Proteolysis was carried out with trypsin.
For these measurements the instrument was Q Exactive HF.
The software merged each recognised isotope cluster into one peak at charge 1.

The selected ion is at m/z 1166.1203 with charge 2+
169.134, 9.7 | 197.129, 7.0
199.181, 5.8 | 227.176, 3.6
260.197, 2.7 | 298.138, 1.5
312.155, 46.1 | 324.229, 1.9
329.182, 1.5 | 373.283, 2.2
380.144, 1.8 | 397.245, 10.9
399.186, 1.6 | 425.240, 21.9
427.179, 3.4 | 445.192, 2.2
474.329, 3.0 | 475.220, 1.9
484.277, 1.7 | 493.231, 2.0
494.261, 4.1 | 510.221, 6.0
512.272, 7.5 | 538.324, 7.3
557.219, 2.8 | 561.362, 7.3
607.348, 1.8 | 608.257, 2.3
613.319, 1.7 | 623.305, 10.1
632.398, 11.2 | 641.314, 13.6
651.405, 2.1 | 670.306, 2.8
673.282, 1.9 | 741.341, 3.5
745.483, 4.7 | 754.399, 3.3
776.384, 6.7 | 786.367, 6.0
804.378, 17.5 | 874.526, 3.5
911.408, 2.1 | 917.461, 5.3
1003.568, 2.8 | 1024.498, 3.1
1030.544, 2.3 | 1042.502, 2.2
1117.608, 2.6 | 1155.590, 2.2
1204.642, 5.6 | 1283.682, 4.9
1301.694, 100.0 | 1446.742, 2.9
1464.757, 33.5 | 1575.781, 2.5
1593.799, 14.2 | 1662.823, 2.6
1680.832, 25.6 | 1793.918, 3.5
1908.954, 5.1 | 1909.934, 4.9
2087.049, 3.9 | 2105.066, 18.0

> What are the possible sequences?
1. LIPVDLSEYPSNEEIASTLLK - firm, 99%

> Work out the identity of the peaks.
1301.694 = y12+, 312.155 = internal PVD, 1464.757 = y13+, 1680.832 = y15+, 425.240 = internal IPVD, 2105.066 = y19+, 1593.799 = y14+, 641.314 = internal PVDLSE, 632.398 = y6+, 169.134 = internal PV-CO, 512.272 = internal PVDLS, 561.362 = y5+, 538.324 = b5+, 197.129 = internal PV, 199.181 = a2+, 1204.642 = y11+, 1908.954 = y17+, 1283.682 = y12-H2O+, 745.483 = y7+, 2087.049 = y19-H2O+, 227.176 = b2+, 874.526 = y8+, 1793.918 = y16+, 474.329 = y4+, 1446.742 = y13-H2O+, 1003.568 = y9+, 670.306 = internal PSNEEI, 557.219 = internal PSNEE, 260.197 = y2+, 1117.608 = y10+, 1662.823 = y15-H2O+, 1575.781 = y14-H2O+, 1030.544 = b9+, 373.283 = y3+, 445.192 = internal DLSE, 651.405 = b6+, 493.231 = internal LSEY, 324.229 = b3+, 380.144 = internal SEY

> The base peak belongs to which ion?
Identity of m/z 1301.694: y12+ - the last 12 residues (PSNEEIASTLLK), charge 1+.

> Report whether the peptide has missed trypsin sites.
No missed sites.